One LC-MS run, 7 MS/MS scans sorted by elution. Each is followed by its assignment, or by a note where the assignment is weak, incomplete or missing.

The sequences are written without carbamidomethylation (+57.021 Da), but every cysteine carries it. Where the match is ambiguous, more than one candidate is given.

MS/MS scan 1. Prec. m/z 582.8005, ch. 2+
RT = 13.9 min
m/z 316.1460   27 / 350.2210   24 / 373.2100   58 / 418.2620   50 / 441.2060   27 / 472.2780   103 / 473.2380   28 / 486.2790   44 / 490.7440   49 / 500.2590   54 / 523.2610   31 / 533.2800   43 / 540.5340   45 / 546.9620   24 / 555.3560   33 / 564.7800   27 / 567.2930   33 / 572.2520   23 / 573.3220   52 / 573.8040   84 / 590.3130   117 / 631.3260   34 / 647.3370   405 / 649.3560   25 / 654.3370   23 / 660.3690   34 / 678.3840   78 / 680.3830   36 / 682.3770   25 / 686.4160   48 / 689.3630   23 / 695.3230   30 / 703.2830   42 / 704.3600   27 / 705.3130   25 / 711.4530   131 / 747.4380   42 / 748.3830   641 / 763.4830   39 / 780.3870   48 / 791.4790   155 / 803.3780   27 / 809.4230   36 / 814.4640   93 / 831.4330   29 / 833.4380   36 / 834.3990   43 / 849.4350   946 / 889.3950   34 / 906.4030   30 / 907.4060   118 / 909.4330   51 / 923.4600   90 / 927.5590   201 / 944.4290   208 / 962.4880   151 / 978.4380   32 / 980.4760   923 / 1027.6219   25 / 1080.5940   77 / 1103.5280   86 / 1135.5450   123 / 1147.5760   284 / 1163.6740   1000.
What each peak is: 418.26 y4, 590.31 y6, 647.34 y7, 748.38 y8, 849.44 y9, 980.48 y10, 490.74 y10^2, 831.43 y9-H2O, 500.26 b5-H2O, 573.80 parent-H2O^2
Peptide call: AIMTTGGDGTIK
Assignment confidence: 95%

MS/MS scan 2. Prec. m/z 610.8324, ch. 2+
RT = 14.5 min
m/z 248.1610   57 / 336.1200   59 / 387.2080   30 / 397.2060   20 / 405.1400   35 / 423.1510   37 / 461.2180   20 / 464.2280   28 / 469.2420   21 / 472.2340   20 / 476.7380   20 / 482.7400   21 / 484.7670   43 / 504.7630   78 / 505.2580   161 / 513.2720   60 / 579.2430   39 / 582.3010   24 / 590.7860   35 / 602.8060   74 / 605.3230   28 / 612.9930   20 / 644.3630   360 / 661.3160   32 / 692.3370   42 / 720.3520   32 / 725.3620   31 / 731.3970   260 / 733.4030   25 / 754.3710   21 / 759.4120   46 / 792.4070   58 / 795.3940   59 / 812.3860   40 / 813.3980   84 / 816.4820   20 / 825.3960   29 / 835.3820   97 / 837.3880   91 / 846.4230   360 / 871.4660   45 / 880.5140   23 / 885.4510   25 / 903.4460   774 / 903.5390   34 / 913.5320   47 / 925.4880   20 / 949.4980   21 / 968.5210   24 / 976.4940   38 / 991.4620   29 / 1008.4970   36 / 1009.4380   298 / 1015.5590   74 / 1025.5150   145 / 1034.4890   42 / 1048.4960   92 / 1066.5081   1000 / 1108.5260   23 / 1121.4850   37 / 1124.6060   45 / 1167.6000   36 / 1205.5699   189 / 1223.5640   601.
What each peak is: none made
Peptide call: no reliable match

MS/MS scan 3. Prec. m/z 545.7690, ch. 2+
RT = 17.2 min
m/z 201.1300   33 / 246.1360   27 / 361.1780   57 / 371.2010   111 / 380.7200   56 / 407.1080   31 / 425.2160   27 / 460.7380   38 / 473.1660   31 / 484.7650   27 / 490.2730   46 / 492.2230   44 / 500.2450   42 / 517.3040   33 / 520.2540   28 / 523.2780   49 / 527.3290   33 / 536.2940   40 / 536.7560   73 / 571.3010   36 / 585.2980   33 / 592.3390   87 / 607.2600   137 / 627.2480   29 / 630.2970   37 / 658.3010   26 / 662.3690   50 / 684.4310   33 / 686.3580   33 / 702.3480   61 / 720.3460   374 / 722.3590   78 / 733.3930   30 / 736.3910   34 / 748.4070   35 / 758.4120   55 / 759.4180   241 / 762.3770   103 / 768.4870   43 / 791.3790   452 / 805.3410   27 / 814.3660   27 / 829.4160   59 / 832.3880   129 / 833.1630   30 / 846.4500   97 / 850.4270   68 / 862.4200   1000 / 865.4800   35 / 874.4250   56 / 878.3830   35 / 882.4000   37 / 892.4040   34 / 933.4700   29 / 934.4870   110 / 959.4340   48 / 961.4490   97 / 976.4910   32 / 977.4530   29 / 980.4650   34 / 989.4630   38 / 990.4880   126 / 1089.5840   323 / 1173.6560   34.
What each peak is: 607.26 y5, 720.35 y6, 791.38 y7, 862.42 y8
Peptide call: DIAAIDDETK
Assignment confidence: 95%

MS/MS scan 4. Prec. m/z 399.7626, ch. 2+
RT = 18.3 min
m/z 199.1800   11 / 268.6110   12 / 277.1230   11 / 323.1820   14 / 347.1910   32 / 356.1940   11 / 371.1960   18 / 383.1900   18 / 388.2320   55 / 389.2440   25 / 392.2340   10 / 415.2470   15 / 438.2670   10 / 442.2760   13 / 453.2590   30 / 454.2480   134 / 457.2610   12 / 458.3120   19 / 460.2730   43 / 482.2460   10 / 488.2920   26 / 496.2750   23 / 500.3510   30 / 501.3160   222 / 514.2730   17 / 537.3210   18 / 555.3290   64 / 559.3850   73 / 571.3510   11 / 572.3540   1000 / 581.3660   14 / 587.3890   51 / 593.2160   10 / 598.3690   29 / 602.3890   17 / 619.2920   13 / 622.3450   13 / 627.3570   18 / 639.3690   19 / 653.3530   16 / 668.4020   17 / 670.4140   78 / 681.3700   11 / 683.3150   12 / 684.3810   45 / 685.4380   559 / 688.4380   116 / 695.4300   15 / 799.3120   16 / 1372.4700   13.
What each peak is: 388.23 y3, 501.32 y4, 572.35 y5, 685.44 y6, 555.33 y5-NH3, 668.40 y6-NH3, 199.18 a2
Peptide call: ILAIVNR
Assignment confidence: 85%
Other contenders: other 15%

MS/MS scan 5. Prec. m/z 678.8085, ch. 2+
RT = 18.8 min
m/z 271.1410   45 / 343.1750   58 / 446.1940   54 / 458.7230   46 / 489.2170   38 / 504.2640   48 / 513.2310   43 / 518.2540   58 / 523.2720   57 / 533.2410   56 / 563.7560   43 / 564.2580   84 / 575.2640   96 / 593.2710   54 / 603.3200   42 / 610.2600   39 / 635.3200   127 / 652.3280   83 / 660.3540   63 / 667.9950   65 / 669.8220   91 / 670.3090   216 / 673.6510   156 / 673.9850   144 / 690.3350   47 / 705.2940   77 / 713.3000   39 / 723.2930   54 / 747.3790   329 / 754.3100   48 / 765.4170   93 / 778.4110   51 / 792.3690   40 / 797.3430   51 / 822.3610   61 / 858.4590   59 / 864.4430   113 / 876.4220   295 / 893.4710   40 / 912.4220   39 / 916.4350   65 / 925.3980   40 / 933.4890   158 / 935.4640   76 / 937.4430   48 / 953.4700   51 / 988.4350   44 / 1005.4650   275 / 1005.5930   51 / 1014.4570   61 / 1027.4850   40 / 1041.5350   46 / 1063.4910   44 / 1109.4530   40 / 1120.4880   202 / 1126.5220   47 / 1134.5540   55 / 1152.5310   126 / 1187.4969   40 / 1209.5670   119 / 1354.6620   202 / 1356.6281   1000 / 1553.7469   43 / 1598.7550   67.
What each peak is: none made
Peptide call: no reliable match

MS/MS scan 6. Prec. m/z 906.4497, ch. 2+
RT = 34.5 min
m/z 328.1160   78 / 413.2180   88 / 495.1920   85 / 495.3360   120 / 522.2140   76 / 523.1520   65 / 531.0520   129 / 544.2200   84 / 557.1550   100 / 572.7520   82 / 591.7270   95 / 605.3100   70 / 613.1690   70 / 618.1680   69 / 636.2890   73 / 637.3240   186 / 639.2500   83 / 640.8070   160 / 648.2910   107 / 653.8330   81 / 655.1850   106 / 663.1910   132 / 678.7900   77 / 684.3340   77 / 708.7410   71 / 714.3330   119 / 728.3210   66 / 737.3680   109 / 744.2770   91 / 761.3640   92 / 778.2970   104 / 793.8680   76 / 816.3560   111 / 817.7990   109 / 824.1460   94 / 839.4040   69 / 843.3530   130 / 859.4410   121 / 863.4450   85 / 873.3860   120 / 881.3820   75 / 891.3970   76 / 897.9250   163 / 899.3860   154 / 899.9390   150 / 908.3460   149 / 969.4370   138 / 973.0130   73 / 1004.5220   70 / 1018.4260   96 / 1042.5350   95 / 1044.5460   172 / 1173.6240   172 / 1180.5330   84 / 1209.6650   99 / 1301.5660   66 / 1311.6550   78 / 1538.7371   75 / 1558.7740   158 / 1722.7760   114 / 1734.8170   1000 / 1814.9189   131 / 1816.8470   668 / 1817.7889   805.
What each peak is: none made
Peptide call: unidentified

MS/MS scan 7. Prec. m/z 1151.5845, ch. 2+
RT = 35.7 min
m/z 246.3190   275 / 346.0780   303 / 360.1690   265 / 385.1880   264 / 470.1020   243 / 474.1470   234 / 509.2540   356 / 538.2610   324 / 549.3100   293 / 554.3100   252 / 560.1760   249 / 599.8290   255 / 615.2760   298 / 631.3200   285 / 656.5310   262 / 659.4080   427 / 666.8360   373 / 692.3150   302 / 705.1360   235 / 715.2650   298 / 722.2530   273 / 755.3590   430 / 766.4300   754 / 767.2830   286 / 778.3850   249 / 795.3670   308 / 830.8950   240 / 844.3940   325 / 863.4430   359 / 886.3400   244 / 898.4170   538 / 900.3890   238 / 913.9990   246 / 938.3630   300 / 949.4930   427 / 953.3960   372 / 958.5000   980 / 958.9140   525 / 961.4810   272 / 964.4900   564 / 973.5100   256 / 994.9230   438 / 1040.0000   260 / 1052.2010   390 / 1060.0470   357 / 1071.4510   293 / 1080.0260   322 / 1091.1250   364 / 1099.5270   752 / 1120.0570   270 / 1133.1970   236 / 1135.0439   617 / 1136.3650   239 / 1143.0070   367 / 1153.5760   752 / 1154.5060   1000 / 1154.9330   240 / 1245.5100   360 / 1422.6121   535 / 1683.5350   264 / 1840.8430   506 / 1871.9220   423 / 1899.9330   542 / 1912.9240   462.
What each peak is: none made
Peptide call: no confident match

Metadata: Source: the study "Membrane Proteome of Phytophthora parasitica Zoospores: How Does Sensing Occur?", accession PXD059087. organism=Phytophthora nicotianae. Sample details: material: zoospore flagella membrane fraction; time: zoospore stage; medium: V8 liquid medium, then 2% water agar for 7 days, zoospores released in water; extract: membrane-enriched (Mem-PER), SDS-PAGE gel band in-gel tryptic digest. The digestion used trypsin. Acquired on timsTOF Pro.